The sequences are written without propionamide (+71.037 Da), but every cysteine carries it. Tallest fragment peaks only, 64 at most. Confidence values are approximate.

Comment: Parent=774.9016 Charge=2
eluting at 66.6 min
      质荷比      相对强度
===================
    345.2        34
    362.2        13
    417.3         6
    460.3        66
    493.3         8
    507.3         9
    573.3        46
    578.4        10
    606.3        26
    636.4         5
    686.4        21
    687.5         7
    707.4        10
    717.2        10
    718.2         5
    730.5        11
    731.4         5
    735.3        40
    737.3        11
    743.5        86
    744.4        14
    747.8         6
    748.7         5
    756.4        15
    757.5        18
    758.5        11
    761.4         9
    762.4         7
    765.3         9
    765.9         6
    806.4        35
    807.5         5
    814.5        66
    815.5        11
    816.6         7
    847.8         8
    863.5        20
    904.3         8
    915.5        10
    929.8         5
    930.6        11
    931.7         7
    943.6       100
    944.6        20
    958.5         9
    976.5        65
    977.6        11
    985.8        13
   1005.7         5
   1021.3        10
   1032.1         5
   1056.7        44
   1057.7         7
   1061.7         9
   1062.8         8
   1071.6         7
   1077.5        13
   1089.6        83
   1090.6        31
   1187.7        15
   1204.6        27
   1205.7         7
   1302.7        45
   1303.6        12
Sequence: FVDMLEAGIIDPTK (very high)
Calculated monoisotopic mass: 1547.7905 Da | Error: -1.2 ppm | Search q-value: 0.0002 | Measured neutral mass: 1547.789 Da | Residues whose order the peaks leave open: F1-V2, P12-K14
Annotation: y(3) (345.2), b(3) (362.2), y(4) (460.3), b(4) (493.3), y(5) (573.3), b(5) (606.3), y(6) (686.4), y(6) isotope (687.5), a(6) (707.4), b(6) (735.3), y(7) (743.5), y(7) isotope (744.4), precursor-H2O 2+ (765.9), b(7) (806.4), b(7) isotope (807.5), y(8) (814.5), y(8) isotope (815.5), b(8) (863.5), y(9) (943.6), y(9) isotope (944.6), b(9)-H2O (958.5), b(9) (976.5), b(9) isotope (977.6), y(10) (1056.7), y(10) isotope (1057.7), b(10)-H2O (1071.6), b(10) (1089.6), b(10) isotope (1090.6), y(11) (1187.7), b(11) (1204.6), b(11) isotope (1205.7), y(12) (1302.7), y(12) isotope (1303.6)

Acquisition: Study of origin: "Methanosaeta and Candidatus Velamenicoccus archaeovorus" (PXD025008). Conditions of this sample: run type: fraction series; organism: Methanosaeta and Candidatus Velamenicoccus archaeovorus (enrichment culture); material: cells; medium: methanogenic medium with limonene as carbon source; extract: 10 000 S pellet (10kS cells); fraction: gel slice 04. The proteins had been digested by trypsin. Setup: LTQ Orbitrap Velos, CID. Fragments were measured at unit resolution, so match them within 0.5 m/z.